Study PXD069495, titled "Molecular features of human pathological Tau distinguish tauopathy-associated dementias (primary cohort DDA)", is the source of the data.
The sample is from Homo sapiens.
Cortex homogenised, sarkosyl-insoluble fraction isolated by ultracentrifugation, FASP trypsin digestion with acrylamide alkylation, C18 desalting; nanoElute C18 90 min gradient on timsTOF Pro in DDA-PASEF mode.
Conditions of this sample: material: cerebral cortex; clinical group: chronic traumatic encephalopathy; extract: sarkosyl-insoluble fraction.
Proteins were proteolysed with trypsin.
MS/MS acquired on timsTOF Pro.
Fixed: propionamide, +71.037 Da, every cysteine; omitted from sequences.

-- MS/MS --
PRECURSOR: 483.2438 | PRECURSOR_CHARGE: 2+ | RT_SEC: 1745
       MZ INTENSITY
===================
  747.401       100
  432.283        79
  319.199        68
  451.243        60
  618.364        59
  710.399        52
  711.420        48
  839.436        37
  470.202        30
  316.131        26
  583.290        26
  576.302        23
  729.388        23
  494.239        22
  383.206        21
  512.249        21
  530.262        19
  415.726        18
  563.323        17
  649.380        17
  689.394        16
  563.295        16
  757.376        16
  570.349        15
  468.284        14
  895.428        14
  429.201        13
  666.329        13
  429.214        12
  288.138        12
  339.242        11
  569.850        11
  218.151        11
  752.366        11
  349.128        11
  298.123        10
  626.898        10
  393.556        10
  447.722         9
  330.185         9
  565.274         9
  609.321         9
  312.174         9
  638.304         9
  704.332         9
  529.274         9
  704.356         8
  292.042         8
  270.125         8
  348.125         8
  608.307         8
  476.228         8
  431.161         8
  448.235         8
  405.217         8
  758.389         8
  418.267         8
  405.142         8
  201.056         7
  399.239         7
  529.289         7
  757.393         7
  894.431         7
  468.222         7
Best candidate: AM[Oxidation]EWITAK
Match probability: 99%
Elemental formula: C43H68N10O13S
Backbone bonds with an ion: 6 of 7
Source protein: ATP-dependent 6-phosphofructokinase, platelet type (PFKP, Q01813)
Protein positions: 693-700
Stretches of unproven order: A7-K8
Fragment assignments: 747.40 = y(6), 432.28 = y(4), 319.20 = y(3), 451.24 = parent-CH4SO²⁺, 618.36 = y(5), 470.20 = b(4)-CH4SO, 583.29 = b(5)-CH4SO, 729.39 = y(6)-H2O, 530.26 = int EWIT, 415.73 = y(7)-CH4SO²⁺, 429.21 = int EWI, 218.15 = y(2), 447.72 = y(7)²⁺, 348.13 = b(3), 894.43 = y(7)